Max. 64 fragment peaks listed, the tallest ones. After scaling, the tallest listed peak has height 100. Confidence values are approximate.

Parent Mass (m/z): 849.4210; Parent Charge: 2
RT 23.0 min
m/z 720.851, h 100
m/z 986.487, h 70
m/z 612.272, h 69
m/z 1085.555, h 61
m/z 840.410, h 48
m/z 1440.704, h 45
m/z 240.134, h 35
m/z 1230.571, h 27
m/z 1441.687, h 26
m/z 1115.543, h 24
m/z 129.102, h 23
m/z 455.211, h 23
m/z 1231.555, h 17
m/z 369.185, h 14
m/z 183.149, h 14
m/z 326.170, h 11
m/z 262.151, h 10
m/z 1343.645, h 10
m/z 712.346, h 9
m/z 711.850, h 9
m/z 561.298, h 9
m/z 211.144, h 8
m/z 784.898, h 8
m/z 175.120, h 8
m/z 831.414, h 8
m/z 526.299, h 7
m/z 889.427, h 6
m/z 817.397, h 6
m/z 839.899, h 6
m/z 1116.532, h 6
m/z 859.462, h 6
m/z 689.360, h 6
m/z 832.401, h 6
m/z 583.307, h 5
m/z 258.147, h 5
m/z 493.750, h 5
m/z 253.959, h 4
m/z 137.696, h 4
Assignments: 175.12 [y1] | 183.15 [PL-CO internal] | 211.14 [PL internal] | 240.13 [b2-H2O] | 258.15 [b2] | 262.15 [y2] | 326.17 [PLD internal] | 455.21 [PLDE internal] | 493.75 [y9++] | 561.30 [y5] | 583.31 [b5] | 689.36 [y6] | 711.85 [y13-H2O++] | 712.35 [b6] | 720.85 [y13++] | 784.90 [y14++] | 840.41 [p-H2O++] | 889.43 [y8] | 986.49 [y9] | 1115.54 [y10] | 1230.57 [y11] | 1343.65 [y12] | 1440.70 [y13]
Best candidate: EKPLDEPEAQGLESR, 0.99
Mods: none
Calculated monoisotopic mass: 1696.8268 Da
Precursor error: +0.4 ppm
Intensity explained: 65%
Backbone bonds with an ion: 11 of 14
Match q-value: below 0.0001
Protein: Death-inducer obliterator 1 (Dido1, Q8C9B9)
Species: Mus musculus
Order taken from the database: E8-A9, G11-E13

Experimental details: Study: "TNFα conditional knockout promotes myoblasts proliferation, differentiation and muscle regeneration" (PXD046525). Material from Mus musculus was analysed. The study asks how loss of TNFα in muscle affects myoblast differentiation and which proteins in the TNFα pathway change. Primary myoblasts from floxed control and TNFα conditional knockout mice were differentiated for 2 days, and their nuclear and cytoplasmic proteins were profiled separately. Sample details: material: primary myoblasts; genotype: floxed control (Tnf flox); time: 2 days differentiation; extract: nuclear protein fraction. Peptides were generated by digestion with trypsin. The measurements used Orbitrap Exploris 480 as the mass spectrometer and HCD for fragmentation.